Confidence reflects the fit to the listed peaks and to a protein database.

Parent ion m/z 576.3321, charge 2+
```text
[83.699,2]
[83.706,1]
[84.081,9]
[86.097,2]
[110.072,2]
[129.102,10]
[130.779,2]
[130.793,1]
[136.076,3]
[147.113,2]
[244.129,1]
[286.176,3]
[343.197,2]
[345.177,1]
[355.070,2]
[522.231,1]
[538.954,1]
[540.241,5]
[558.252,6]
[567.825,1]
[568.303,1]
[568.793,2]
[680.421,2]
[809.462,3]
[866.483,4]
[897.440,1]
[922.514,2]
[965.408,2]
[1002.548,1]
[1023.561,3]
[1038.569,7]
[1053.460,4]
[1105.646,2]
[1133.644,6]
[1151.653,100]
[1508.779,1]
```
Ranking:
1) KTFTKWVNK 0.90
Precursor mass error: -0.2 ppm; Bond coverage: 3 of 8; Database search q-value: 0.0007; Order not shown by the fragments: F3-N8
Peak labels:
m/z 84.08: imm(K-NH3)
m/z 129.10: y1-H2O
m/z 147.11: y1
m/z 244.13: y2-NH3
m/z 343.20: y3-NH3
m/z 567.83: parent-NH3^2
m/z 922.51: y7
m/z 1023.56: y8
m/z 1151.65: parent

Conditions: Taxonomy: Homo sapiens. Sample details: material: lung tumor tissue; clinical group: non-small cell lung carcinoma; extract: MHC class I immunoprecipitation (W6/32), eluted peptides. The spectra come from peptides that were not subjected to protease digestion. For these measurements the instrument was orbitrap.